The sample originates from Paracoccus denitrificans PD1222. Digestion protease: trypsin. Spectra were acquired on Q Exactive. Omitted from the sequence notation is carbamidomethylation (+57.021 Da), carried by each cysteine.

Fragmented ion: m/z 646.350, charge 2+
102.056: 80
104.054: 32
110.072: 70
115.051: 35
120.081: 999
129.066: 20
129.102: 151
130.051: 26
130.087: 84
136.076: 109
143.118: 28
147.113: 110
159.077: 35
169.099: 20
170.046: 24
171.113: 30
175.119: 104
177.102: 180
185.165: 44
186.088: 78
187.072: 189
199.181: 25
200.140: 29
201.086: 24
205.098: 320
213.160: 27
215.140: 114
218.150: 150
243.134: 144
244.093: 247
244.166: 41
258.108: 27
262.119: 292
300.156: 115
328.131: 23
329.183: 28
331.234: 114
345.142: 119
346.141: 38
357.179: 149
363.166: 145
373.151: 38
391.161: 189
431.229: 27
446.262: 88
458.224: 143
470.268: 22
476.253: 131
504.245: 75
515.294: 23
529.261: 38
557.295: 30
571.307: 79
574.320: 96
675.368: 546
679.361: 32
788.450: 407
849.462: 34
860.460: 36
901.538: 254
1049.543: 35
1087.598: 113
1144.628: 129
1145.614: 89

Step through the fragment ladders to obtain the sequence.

The neutral mass is 1290.685 Da for the 2+ precursor at m/z 646.350.

y series read C-terminus first; origin at water plus a proton (19.018):
y1 147.113: +128.095 = K
y2 218.150: +71.037 = A
y3 331.234: +113.084 = L/I
y4 446.262: +115.028 = D
y5 574.320: +128.058 = Q
y6 675.368: +101.048 = T
y7 788.450: +113.082 = L/I
y8 901.538: +113.088 = L/I
y(n) 1087.598: +186.060 = maybe W, or A + D, or E + G; order not shown
y(n) 1144.628: +57.030 = G
Remaining mass between the last y ion and MH+: 147.06 = F

b ladder, starting at 1.007 for a proton, read from the N-terminus:
b2 205.098: +204.091 = maybe F + G; order not shown
b3 262.119: +57.021 = G
b4 391.161: +129.042 = E
b5 504.245: +113.084 = L/I

Spectrum assigned to FGGELITQDIAK (calc. 1290.682 Da). Note that the steps do not separate L from I.

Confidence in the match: 0.99
Peak assignments:
y1: 147.113
y2: 218.150
y3: 331.234
y4: 446.262
y5: 574.320
y6: 675.368
y7: 788.450
y8: 901.538
y10: 1087.598
y11: 1144.628
b2: 205.098
b3: 262.119
b4: 391.161
b5: 504.245
y1-H2O: 129.102
y1-NH3: 130.087
y2-H2O: 200.140
y5-NH3: 557.295
y6-H2O++: 329.183
b4-H2O: 373.151
a2: 177.102
a4: 363.166
a5: 476.253
int. GG: 115.051
int. GE-CO: 159.077
int. GE: 187.072
int. IT: 215.140
int. EL: 243.134
int. QD: 244.093
int. GEL: 300.156
int. TQD: 345.142
int. QDI: 357.179
int. ITQD: 458.224
E immonium: 102.056
F immonium: 120.081